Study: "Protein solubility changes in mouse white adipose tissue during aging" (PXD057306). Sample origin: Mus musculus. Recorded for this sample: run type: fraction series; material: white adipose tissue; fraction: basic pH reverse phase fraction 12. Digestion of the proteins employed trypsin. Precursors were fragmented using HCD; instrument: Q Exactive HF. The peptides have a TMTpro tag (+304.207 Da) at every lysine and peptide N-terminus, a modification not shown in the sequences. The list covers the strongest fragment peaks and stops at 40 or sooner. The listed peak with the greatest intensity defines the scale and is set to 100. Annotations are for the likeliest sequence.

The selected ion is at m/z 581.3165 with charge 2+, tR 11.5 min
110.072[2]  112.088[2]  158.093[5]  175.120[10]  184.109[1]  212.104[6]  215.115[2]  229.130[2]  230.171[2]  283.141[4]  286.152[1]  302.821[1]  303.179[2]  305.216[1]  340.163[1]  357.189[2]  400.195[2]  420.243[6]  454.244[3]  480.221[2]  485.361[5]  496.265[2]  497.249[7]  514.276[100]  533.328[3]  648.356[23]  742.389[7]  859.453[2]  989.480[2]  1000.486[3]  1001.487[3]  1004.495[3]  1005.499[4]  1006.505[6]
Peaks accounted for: 112.088 (imm(R-NH3)), 158.093 (y1-NH3), 175.120 (y1), 184.109 (int PN-CO), 212.104 (int PN), 215.115 (y2-NH3), 283.141 (int PNA), 286.152 (y3-NH3), 303.179 (y3), 305.216 (whole tag), 340.163 (int PNAG), 400.195 (y4-NH3), 420.243 (b1), 497.249 (y5-NH3), 514.276 (y5), 533.328 (b2), 648.356 (b3), 742.389 (y7), 859.453 (b5)
Possible sequences:
1) DLDPNAGR (very strong, 99%)
Modified residues: only the fixed ones; Formula: C42[13C]7H81N13[15N]2O17; Taxon: Mus musculus; Residues whose order the peaks leave open: P4-N5, A6-G7